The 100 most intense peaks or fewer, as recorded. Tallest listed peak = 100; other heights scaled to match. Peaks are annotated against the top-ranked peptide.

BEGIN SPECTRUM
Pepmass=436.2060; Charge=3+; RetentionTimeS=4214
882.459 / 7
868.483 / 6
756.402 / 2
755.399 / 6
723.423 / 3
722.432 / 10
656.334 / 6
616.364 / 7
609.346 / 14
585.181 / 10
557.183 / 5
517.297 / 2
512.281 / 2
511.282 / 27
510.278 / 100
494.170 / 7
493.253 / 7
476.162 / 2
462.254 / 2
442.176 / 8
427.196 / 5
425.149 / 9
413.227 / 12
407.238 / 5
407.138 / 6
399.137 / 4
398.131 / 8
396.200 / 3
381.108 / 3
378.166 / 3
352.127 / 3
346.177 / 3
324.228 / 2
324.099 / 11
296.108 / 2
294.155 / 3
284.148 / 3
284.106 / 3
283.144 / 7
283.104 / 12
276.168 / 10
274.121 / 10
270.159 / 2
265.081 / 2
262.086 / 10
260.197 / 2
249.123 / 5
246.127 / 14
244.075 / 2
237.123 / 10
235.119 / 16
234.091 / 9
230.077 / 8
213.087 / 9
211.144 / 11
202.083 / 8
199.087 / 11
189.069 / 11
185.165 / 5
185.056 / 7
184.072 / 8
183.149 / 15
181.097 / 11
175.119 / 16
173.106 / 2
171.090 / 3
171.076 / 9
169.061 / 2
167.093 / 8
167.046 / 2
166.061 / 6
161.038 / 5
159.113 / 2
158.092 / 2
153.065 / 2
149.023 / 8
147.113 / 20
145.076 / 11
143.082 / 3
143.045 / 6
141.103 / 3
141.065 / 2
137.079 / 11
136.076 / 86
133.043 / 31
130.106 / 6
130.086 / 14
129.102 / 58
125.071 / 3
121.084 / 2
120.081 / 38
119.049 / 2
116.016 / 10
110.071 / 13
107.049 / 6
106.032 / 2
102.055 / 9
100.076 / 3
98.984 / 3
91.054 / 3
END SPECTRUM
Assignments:
175.119  y1
276.168  y2
413.227  y3
510.278  y4
609.346  y5
722.432  y6
882.459  y7
262.086  b2
425.149  b3
585.181  b4
158.092  y1-NH3
396.200  y3-NH3
493.253  y4-NH3
244.075  b2-H2O
407.138  b3-H2O
133.043  a1
234.091  a2
557.183  a4
110.071  immonium H
136.076  immonium Y
137.079  immonium Y+i
511.282  y4+i
512.281  y4+2i
Potential peptides: {"C(cam)TYC(cam)IVPHTR": 0.99}
Mods: carbamidomethylation on C1 and carbamidomethylation on C4; Theoretical neutral mass: 1305.5958 Da; Mass error: +0.3 ppm; Bond coverage: 8 of 9; Source protein: tRNA-2-methylthio-N(6)-dimethylallyladenosine synthase (miaB_2, A0A377IU56); Location: 152-161; Protein's organism: Helicobacter pylori; Stretches of unproven order: C1-T2

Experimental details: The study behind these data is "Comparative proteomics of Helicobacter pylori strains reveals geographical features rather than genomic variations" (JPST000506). The study profiles the whole proteomes of 7 Helicobacter pylori strains by LC-MS/MS. It searches the data against a non-redundant tryptic peptide database built from 52 sequenced H. pylori genomes, so that strains without a sequenced genome can also be analysed. Strains are clustered by proteome profile and compared with genome-based clustering, and phosphorylation sites are identified. Recorded for this sample: organism: Helicobacter pylori. Peptides were produced with trypsin as the protease.